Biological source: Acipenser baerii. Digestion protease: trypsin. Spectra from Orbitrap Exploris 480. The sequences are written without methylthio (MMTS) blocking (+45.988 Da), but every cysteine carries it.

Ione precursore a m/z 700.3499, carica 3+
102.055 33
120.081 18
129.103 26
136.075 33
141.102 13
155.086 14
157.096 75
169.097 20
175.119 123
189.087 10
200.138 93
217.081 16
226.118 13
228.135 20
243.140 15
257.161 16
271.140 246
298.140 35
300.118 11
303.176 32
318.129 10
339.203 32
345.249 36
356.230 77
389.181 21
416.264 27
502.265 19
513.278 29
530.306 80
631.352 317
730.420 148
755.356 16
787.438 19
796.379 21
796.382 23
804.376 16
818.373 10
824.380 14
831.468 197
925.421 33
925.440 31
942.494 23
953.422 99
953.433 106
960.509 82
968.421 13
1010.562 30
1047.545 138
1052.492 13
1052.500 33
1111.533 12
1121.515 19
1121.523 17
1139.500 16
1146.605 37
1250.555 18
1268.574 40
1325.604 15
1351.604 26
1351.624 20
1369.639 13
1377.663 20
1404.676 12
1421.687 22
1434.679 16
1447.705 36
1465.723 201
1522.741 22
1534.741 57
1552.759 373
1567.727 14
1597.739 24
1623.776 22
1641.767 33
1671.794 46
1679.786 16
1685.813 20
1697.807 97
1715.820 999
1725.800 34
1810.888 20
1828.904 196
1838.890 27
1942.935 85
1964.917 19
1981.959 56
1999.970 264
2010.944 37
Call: VGNIYSPAEVSETVTNIQR plus a sodium ion in place of a proton (+21.982 Da), site not determined, probability 0.90
Protein: Vitellogenin (EOD39_12989, A0A662YPP2); Position in protein: 112-130; Precursor neutral mass: 2098.028 Da
Assignments: 175.119: y1; 303.176: y2; 416.264: y3; 530.306: y4; 631.352: y5; 730.420: y6; 831.468: y7; 960.509: y8; 1047.545: y9; 1146.605: y10; 1465.723: y13; 1552.759: y14; 1715.820: y15; 1828.904: y16; 1942.935: y17; 1999.970: y18; 157.096: b2; 271.140: b3; 953.433: b9; 1052.500: b10; 1268.574: b12; 513.278: y4-NH3; 942.494: y8-H2O; 1447.705: y13-H2O; 1534.741: y14-H2O; 1697.807: y15-H2O; 1810.888: y16-H2O; 1981.959: y18-H2O; 1121.523: b11-H2O; 1250.555: b12-H2O; 1351.604: b13-H2O; 129.103: a2; 925.440: a9; 141.102: PA-CO internal; 169.097: PA internal; 189.087: SE-CO internal; 200.138: NI-CO internal; 217.081: SE internal; 228.135: NI internal; 300.118: SET-H2O internal; 318.129: SET internal; 102.055: Imm-E; 136.075: Imm-Y